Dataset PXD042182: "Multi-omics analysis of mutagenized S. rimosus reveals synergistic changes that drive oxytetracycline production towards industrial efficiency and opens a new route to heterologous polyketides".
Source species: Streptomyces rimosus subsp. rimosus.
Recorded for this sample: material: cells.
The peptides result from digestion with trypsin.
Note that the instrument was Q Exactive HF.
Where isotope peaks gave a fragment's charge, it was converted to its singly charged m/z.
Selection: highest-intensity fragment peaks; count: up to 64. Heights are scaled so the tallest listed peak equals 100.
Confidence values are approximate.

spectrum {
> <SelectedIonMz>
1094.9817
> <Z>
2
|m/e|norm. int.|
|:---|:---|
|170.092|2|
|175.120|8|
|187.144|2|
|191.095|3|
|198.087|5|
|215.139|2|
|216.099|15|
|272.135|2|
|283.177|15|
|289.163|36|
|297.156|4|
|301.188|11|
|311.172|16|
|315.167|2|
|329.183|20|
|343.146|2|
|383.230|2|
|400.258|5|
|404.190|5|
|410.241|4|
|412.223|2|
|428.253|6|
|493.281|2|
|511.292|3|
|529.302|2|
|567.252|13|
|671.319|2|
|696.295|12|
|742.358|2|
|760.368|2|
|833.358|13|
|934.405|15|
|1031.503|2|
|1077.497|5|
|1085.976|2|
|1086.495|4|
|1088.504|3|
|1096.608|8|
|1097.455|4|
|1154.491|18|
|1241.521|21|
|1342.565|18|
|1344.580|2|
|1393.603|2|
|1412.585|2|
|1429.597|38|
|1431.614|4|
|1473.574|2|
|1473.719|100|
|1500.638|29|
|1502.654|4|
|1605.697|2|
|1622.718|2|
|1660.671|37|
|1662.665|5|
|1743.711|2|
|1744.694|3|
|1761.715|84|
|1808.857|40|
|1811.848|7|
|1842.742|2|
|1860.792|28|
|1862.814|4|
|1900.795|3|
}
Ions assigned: y15 at 1761.715, y12 at 1429.597, y14 at 1660.671, y2 at 289.163, y13 at 1500.638, y16 at 1860.792, y10 at 1241.521, b4 at 329.183, y11 at 1342.565, y9 at 1154.491, b4-H2O at 311.172, y7 at 934.405, b3 at 216.099, y6 at 833.358, y4 at 567.252, y5 at 696.295, a4 at 301.188, y1 at 175.120, b5 at 428.253, a5 at 400.258, y3 at 404.190, b3-H2O at 198.087, b5-H2O at 410.241, b6-H2O at 511.292, b18 at 1900.795, y15-NH3 at 1744.694, b7-H2O at 671.319, b6 at 529.302, p-H2O(2+) at 1085.976, b8 at 760.368, y12-NH3 at 1412.585, int TI-CO at 187.144, b8-H2O at 742.358, y15-H2O at 1743.711, y2-NH3 at 272.135, b16 at 1622.718, int TI at 215.139
Sequences that fit:
1. GGTIVTC(+57.02)ASTSGYTHEYDNR, probability 99%
Molecular formula: C90H137N27O35S
Calculated monoisotopic mass: 2187.9491 Da
Bonds covered: 16 of 19
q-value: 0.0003
Protein's organism: Streptomyces rimosus
Observed mass: 2187.949 Da
Order not shown by the fragments: G1-T3, G12-Y13